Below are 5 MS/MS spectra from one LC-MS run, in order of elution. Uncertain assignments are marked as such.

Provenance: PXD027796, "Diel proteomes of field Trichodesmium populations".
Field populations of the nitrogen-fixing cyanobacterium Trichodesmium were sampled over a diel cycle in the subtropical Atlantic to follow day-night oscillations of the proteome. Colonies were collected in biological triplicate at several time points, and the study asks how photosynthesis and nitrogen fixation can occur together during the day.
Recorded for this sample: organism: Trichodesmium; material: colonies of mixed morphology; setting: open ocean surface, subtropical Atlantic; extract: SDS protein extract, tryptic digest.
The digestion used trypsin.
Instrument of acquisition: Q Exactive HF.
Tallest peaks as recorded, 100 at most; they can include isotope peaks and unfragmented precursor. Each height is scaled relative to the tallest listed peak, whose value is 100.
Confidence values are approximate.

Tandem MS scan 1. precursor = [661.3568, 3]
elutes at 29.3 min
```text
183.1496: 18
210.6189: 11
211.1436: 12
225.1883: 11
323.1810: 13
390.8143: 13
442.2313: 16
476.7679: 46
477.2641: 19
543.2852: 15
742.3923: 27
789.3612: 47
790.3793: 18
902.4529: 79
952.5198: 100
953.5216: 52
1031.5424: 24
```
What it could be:
  KGHHEAELKPLAQSHATK | leaning, 80%
  KGHHEAEIKPLAQSHATK | doubtful, 10%
Leucine and isoleucine cannot be told apart here.
Assignments for the first candidate:
952.5198 → y9+
902.4529 → b8+
953.5216 → y9+ 13C
789.3612 → b7+
476.7679 → y9++
742.3923 → y7+
183.1496 → internal PL-CO
442.2313 → b4-H2O+
543.2852 → y5+
323.1810 → b3+
211.1436 → internal PL

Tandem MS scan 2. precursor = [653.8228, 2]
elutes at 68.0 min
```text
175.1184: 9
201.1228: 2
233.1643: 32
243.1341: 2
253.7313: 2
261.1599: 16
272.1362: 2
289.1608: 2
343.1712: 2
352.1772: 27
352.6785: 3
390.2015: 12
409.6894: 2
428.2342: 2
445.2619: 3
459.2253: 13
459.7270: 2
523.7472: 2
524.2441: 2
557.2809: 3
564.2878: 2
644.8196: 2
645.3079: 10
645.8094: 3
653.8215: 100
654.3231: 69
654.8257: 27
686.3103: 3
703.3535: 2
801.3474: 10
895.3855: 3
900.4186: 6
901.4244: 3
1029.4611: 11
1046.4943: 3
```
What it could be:
  FLEVDEERNR | confident, 99%
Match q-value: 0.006
Order not fixed by the main ion series: F1-L2
Assignments:
653.8215 → prec++
654.3231 → prec++ 13C
233.1643 → a2+
654.8257 → prec++ 13C2
352.1772 → y5++
261.1599 → b2+
459.2253 → y7++
390.2015 → b3+
1029.4611 → y8-NH3+
645.3079 → prec-NH3++
801.3474 → y6-NH3+
175.1184 → y1+
900.4186 → y7-NH3+
1046.4943 → y8+
645.8094 → prec-NH3++ 13C
901.4244 → y7-NH3+ 13C
445.2619 → y3+
352.6785 → y5++ 13C
557.2809 → y4-NH3+
289.1608 → y2+
272.1362 → y2-NH3+
409.6894 → y6++
703.3535 → y5+
644.8196 → prec-H2O++
459.7270 → y7++ 13C
243.1341 → internal LE
524.2441 → y8++ 13C
523.7472 → y8++
343.1712 → y5-H2O++
428.2342 → y3-NH3+

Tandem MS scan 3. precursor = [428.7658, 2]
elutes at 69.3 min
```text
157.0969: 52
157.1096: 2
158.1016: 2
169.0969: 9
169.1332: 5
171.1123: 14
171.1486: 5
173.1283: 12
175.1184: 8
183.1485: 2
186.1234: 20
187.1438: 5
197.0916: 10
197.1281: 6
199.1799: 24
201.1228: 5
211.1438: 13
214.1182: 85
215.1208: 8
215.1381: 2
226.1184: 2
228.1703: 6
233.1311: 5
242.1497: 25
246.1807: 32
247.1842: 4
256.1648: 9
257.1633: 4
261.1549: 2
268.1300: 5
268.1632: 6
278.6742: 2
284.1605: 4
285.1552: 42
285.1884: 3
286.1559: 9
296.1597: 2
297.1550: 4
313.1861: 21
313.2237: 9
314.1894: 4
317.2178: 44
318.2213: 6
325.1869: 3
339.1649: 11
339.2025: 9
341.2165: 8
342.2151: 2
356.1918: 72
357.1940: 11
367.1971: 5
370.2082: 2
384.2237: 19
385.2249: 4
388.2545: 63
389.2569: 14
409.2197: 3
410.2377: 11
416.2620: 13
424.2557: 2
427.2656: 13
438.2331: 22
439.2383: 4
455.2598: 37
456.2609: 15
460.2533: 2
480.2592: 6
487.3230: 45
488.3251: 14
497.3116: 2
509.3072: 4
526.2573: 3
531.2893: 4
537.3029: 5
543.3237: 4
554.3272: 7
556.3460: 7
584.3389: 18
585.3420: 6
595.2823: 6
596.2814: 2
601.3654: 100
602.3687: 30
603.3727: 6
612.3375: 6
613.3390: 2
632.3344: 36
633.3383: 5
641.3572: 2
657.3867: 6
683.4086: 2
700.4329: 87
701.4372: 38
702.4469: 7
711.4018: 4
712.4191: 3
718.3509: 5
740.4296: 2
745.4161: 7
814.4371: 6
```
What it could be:
  GVVNVAAVK | confident, 99%
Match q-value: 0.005
Order not fixed by the main ion series: G1-V2, V8-K9
Assignments:
601.3654 → y6+
700.4329 → y7+
356.1918 → internal NVAA
388.2545 → y4+
157.0969 → b2+
487.3230 → y5+
317.2178 → y3+
285.1552 → internal NVA
701.4372 → y7+ 13C
246.1807 → y2+
602.3687 → y6+ 13C
242.1497 → internal VAA
313.1861 → internal VVN
384.2237 → internal VNVA
584.3389 → y6-NH3+
389.2569 → y4+ 13C
488.3251 → y5+ 13C
357.1940 → internal NVAA 13C
256.1648 → b3+
286.1559 → internal NVA 13C
341.2165 → internal VAAV
702.4469 → y7+ 13C2
318.2213 → y3+ 13C
603.3727 → y6+ 13C2
228.1703 → a3+
585.3420 → y6-NH3+ 13C
314.1894 → internal VVN 13C
247.1842 → y2+ 13C
385.2249 → internal VNVA 13C
158.1016 → b2+ 13C
370.2082 → b4+
683.4086 → y7-NH3+
342.2151 → a4+

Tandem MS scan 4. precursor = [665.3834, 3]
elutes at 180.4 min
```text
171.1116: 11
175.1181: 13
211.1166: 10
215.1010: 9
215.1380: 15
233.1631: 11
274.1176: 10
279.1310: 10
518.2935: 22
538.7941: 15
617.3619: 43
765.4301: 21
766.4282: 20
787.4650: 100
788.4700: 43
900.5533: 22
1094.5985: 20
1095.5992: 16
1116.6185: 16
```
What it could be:
  ARPQIAQLSELGLVELTR | fairly confident, 90%
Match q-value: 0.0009
Order not fixed by the main ion series: A1-Q7, S9-E10, G12-L13, E15-T17
Assignments:
787.4650 → y7+
788.4700 → y7+ 13C
617.3619 → y5+
900.5533 → y8+
518.2935 → y4+
765.4301 → b7+
766.4282 → b7+ 13C
1094.5985 → b10+
1116.6185 → y10+
1095.5992 → b10+ 13C
538.7941 → b10-H2O++
215.1380 → internal LT
175.1181 → y1+
171.1116 → internal LG
211.1166 → b2-NH3+

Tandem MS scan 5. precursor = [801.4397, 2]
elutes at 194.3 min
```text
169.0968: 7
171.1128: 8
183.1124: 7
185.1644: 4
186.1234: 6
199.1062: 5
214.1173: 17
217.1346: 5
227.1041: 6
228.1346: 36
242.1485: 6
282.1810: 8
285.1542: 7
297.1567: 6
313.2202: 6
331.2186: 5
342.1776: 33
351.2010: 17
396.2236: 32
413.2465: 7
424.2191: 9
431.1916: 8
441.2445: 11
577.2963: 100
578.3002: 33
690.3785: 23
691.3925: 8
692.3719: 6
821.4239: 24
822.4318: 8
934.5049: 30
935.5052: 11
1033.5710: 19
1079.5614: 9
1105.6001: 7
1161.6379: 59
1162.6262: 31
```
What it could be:
  GGLNVGAVLMLPEGFK | confident, 99%
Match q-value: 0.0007
Order not fixed by the main ion series: G1-L3, G6-A7, P12-E13, G14-K16
Assignments:
577.2963 → y5+
1161.6379 → y11+
228.1346 → b3+
578.3002 → y5+ 13C
342.1776 → b4+
934.5049 → y8+
821.4239 → y7+
690.3785 → y6+
1033.5710 → y9+
351.2010 → y3+
214.1173 → internal NV
935.5052 → y8+ 13C
441.2445 → b5+
424.2191 → b5-NH3+
171.1128 → internal GL
822.4318 → y7+ 13C
431.1916 → internal PEGF
413.2465 → a5+
285.1542 → internal GLN
1105.6001 → b12-NH3+
186.1234 → internal NV-CO
227.1041 → internal PE
199.1062 → internal PE-CO